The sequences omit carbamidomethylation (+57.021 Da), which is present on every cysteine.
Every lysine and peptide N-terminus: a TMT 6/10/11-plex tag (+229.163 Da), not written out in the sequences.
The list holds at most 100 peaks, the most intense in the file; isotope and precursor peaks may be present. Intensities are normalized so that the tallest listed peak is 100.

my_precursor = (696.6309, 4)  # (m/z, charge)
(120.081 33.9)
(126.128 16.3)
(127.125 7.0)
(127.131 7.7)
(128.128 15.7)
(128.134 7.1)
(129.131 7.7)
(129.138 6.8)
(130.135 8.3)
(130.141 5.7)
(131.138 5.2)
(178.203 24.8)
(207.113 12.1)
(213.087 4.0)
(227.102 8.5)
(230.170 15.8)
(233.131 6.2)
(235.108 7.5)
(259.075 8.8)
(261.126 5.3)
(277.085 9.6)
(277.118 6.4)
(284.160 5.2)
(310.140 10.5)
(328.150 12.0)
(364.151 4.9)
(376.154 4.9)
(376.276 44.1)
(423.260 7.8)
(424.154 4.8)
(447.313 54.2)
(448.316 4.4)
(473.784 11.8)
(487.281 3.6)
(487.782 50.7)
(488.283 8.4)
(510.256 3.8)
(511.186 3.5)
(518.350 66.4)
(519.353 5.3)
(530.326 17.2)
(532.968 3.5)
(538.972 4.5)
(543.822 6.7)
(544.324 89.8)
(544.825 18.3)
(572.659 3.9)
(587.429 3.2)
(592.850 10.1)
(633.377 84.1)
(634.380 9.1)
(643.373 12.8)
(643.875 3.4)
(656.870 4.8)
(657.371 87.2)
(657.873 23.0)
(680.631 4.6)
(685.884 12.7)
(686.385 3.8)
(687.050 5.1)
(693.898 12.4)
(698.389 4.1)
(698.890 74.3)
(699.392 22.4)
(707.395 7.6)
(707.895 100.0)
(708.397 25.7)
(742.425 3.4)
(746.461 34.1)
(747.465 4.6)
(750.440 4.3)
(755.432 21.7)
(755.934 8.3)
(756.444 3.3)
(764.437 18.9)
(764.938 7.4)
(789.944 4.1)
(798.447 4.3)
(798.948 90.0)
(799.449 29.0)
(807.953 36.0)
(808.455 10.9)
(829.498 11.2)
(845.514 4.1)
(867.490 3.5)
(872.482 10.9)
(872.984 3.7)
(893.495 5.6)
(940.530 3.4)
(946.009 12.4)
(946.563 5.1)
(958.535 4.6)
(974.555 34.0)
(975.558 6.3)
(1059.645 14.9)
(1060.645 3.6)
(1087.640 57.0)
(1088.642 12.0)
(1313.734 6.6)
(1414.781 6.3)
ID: KEEEIPETISFEM[+15.9949]LDAAK
Conf.: very high
PTMs: oxidation on M13
Elemental formula: C115[13C]12H206N23[15N]3O40S
Theoretical neutral mass: 2782.4919 Da
Error: +0.9 ppm
Intensity explained: 89%
Cleavages seen: 15 of 17
Organism: Mus musculus
Precursor neutral mass: 2782.494 Da
Annotated peaks: 707.895 -> b8++, 798.948 -> b10-H2O++, 544.324 -> b5++, 657.371 -> b7++, 633.377 -> y4, 698.890 -> b8-H2O++, 518.350 -> y3, 1087.640 -> b5, 447.313 -> y2, 487.782 -> b4++, 376.276 -> y1, 807.953 -> b10++, 746.461 -> y5, 974.555 -> b4, 120.081 -> F immonium, 799.449 -> b10-H2O++ iso1, 708.397 -> b8++ iso1, 657.873 -> b7++ iso1, 699.392 -> b8-H2O++ iso1, 755.432 -> b9-H2O++, 764.437 -> b9++, 544.825 -> b5++ iso1, 126.128 -> tag reporter, 230.170 -> tag ion, 128.128 -> tag reporter, 1059.645 -> a5, 946.009 -> b12++, 207.113 -> int SF-CO, 328.150 -> int PET, 1088.642 -> b5 iso1, 829.498 -> y6-CH4SO, 872.482 -> b11-H2O++, 808.455 -> b10++ iso1, 310.140 -> int PET-H2O, 592.850 -> b6++, 277.085 -> int EM[+15.9949], 634.380 -> y4 iso1, 259.075 -> int EM[+15.9949]-H2O, 227.102 -> int PE, 488.283 -> b4++ iso1, 755.934 -> b9-H2O++ iso1, 130.135 -> tag reporter, 423.260 -> b3++, 127.131 -> tag reporter, 129.131 -> tag reporter, 235.108 -> int SF, 764.938 -> b9++ iso1, 128.134 -> tag reporter, 127.125 -> tag reporter, 129.138 -> tag reporter, 1313.734 -> b7, 277.118 -> int FE, 975.558 -> b4 iso1, 1414.781 -> b8, 233.131 -> int M[+15.9949]L-CO, 130.141 -> tag reporter, 893.495 -> y6, 519.353 -> y3 iso1, 261.126 -> int M[+15.9949]L, 131.138 -> tag reporter, 946.563 -> a4, 364.151 -> int SFE, 376.154 -> int M[+15.9949]LD, 424.154 -> int FEM[+15.9949], 958.535 -> y7-CH4SO, 747.465 -> y5 iso1, 680.631 -> precursor-CH4SO++++, 448.316 -> y2 iso1, 845.514 -> b3, 872.984 -> b11-H2O++ iso1, 1060.645 -> a5 iso1, 511.186 -> int SFEM[+15.9949], 587.429 -> b1

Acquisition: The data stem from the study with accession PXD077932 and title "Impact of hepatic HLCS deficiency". Sample origin: Mus musculus. Recorded for this sample: run type: fraction series; material: liver; genotype: Hlcs floxed; time: 24 h fasted; tmt mix: eGFP-injected control and iCre-injected Hlcs liver knockout; fraction: 14. The proteins underwent trypsin digestion. Fragmentation by HCD; spectra measured on Orbitrap Fusion Lumos.